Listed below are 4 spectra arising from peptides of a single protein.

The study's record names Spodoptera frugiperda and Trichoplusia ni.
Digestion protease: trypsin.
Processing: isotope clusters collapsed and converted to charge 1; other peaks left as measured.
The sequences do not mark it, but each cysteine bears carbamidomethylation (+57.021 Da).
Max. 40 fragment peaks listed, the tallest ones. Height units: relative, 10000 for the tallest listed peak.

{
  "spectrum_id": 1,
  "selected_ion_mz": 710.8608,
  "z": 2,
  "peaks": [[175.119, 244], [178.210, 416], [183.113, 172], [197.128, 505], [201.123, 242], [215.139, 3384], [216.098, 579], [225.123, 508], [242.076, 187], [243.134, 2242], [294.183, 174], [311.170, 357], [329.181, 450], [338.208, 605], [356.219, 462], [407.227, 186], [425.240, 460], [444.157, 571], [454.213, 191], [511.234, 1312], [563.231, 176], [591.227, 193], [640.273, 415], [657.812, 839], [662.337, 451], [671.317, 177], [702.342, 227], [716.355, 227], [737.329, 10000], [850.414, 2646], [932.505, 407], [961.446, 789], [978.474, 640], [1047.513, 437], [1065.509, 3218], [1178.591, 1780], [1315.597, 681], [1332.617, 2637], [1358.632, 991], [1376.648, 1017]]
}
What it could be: {"EILSQLPEGCFK": "almost certain"}
Ion assignments: y6 = 737.329 | a2 = 215.139 | y9 = 1065.509 | y7 = 850.414 | b2 = 243.134 | y10 = 1178.591 | y4 = 511.234 | y8-NH3 = 961.446 | y8 = 978.474 | b3-H2O = 338.208 | int(SQ) = 216.098 | int(PEGC) = 444.157 | b2-H2O = 225.123 | b3 = 356.219 | b4-H2O = 425.240 | int(LSQ) = 329.181 | y5 = 640.273 | int(LSQ-H2O) = 311.170 | int(LS) = 201.123 | precursor-NH3(2+) = 702.342 | int(PEGCF) = 591.227 | y3 = 454.213 | y2 = 294.183 | int(LS-H2O) = 183.113

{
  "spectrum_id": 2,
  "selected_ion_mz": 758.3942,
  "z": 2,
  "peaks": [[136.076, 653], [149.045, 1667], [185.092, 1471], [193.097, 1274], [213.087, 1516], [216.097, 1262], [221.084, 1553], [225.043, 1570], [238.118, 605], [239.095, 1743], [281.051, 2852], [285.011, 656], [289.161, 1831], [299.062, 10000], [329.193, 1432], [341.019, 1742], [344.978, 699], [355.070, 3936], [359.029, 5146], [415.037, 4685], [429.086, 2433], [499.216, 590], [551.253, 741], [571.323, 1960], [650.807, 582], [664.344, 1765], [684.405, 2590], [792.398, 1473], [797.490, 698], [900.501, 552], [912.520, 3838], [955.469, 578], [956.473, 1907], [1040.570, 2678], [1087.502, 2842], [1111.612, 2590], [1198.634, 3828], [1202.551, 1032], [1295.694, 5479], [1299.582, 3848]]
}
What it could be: {"GYPSAQDIILEGPR": "almost certain"}
Ion assignments: y12 = 1295.694 | y8 = 912.520 | y11 = 1198.634 | y9 = 1040.570 | y6 = 684.405 | y10 = 1111.612 | y5 = 571.323 | y3 = 329.193 | a2 = 193.097 | y7 = 797.490 | imm. Y = 136.076 | int(PSAQD) = 499.216

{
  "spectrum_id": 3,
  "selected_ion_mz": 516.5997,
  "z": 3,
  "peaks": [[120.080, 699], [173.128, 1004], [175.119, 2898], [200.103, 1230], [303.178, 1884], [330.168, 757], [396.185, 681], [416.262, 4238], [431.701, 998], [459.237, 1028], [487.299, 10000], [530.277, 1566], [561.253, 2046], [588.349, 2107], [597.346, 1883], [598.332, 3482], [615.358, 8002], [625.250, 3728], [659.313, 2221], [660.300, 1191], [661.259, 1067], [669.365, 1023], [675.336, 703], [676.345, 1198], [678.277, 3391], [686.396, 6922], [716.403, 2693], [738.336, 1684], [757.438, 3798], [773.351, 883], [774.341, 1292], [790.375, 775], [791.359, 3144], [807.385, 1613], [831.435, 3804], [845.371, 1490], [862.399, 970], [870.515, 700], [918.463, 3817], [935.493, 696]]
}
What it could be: {"LNSM[Oxidation]SELAAQALQR": "almost certain"}
Ion assignments: y4 = 487.299 | y5 = 615.358 | y6 = 686.396 | y3 = 416.262 | y7 = 757.438 | y5-NH3 = 598.332 | b6 = 678.277 | b7 = 791.359 | y1 = 175.119 | y2 = 303.178 | b8-NH3 = 845.371 | b7-NH3 = 774.341 | int(AQ) = 200.103 | y6-NH3 = 669.365 | b8 = 862.399 | b7-H2O = 773.351 | int(SEL) = 330.168 | y8 = 870.515

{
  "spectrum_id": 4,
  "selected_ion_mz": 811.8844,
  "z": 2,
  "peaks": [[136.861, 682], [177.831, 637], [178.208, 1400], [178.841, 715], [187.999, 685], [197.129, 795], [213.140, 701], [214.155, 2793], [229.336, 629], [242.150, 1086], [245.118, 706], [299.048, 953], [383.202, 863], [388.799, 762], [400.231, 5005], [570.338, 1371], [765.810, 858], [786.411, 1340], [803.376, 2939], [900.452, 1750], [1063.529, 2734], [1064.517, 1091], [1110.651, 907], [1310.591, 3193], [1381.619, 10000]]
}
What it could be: {"QLASCYNSEGLPQR": "almost certain"}
Ion assignments: y12 = 1381.619 | y3 = 400.231 | y11 = 1310.591 | precursor-NH3(2+) = 803.376 | a2 = 214.155 | y9 = 1063.529 | y8 = 900.452 | y5 = 570.338 | y7 = 786.411 | b2 = 242.150 | y3-NH3 = 383.202

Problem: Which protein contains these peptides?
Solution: Laminin subunit gamma-1 (LOC113499965, A0A7E5W6Z5, Trichoplusia ni).